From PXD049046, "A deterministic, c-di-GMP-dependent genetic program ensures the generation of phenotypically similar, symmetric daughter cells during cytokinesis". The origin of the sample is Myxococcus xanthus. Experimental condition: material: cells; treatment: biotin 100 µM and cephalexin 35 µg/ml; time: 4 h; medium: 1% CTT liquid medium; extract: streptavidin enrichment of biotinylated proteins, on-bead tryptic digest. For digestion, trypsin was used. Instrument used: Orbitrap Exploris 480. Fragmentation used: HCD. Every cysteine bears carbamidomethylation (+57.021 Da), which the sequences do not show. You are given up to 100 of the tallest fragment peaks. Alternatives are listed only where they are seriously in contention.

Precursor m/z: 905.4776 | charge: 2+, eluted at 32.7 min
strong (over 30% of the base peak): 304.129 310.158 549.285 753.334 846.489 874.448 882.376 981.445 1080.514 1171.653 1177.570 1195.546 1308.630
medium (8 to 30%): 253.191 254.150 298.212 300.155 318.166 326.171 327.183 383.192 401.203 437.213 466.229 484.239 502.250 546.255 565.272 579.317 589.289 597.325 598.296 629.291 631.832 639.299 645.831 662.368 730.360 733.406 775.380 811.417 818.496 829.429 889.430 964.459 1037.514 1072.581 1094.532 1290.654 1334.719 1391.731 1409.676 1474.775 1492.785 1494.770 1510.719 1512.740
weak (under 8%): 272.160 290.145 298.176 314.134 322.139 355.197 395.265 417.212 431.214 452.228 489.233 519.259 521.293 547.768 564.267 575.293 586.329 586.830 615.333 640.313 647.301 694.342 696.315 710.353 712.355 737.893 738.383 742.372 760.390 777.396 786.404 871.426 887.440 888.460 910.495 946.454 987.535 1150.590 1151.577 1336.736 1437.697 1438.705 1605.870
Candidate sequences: {"IALPPK[Biotin]PEVYGTIEG": "90%"}
Mods: biotinylation on K6 | Calculated mass: 1808.9383 Da | Error: +1.3 ppm | Intensity explained: 38% | Backbone bonds with an ion: 9 of 14 | Taxon: Myxococcus xanthus | Measured neutral mass: 1808.941 Da | Order taken from the database: I1-L3, P5-K6, P7-E8, E14-G15
Interpreted peaks:
318.166: y3
639.299: y6
964.459: y9
1512.740: y12
298.212: b3
395.265: b4
846.489: b6
1072.581: b8
1171.653: b9
586.329: b9++
1334.719: b10
1391.731: b11
1492.785: b12
1605.870: b13
300.155: y3-H2O
401.203: y4-H2O
946.454: y9-H2O
1474.775: b12-H2O
737.893: b12-H2O++
738.383: b12-NH3++
818.496: a6
254.150: int GTI-H2O
272.160: int GTI
304.129: int YGT-H2O
322.139: int YGT
326.171: int PEV
489.233: int PEVY
546.255: int PEVYG
549.285: int PPK[Biotin]
647.301: int PEVYGT
662.368: int LPPK[Biotin]
775.380: int PPK[Biotin]PE
777.396: int PK[Biotin]PEV
874.448: int PPK[Biotin]PEV
586.830: b9++ 13C